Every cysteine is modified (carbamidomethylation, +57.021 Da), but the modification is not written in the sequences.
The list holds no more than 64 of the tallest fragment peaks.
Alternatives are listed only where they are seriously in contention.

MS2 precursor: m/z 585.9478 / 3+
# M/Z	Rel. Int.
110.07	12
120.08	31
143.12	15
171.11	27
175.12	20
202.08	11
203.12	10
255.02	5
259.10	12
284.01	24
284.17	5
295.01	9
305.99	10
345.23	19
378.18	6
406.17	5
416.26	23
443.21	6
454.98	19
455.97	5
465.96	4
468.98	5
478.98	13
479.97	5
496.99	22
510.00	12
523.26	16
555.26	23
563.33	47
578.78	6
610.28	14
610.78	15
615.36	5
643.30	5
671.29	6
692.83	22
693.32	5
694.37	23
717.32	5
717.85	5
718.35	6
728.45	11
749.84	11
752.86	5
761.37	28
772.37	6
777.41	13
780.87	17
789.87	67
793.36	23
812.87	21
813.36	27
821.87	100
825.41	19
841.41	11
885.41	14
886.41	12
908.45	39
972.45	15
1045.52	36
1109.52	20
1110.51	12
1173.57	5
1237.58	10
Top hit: IGSNFQHMM[+15.9949]MFAGLR (0.50); or IGSNFQHM[+15.9949]MMFAGLR (0.45)
Protein's organism: Homo sapiens | Measured neutral mass: 1754.822 Da
Ions assigned, assuming the first:
| m/z | ion |
|---|---|
| 821.87 | y14^2 |
| 789.87 | y14-CH4SO^2 |
| 563.33 | y5 |
| 908.45 | y8-CH4SO |
| 1045.52 | y9-CH4SO |
| 120.08 | imm. F |
| 761.37 | y13-CH4SO^2 |
| 171.11 | b2 |
| 813.36 | y14-NH3^2 |
| 555.26 | y9^2 |
| 694.37 | y6 |
| 793.36 | y13^2 |
| 416.26 | y4 |
| 692.83 | y11^2 |
| 812.87 | y14-H2O^2 |
| 1109.52 | y9 |
| 175.12 | y1 |
| 345.23 | y3 |
| 523.26 | y9-CH4SO^2 |
| 972.45 | y8 |
| 143.12 | a2 |
| 610.78 | y10-NH3^2 |
| 777.41 | y7-CH4SO |
| 110.07 | imm. H |
| 259.10 | internal-GSN |
| 749.84 | y12^2 |
| 202.08 | internal-SN |
| 841.41 | y7 |
| 1237.58 | y10 |
| 1173.57 | y10-CH4SO |
| 406.17 | internal-GSNF |

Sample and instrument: The origin of the sample is Homo sapiens. For digestion, trypsin was used. MS/MS fragmentation: HCD.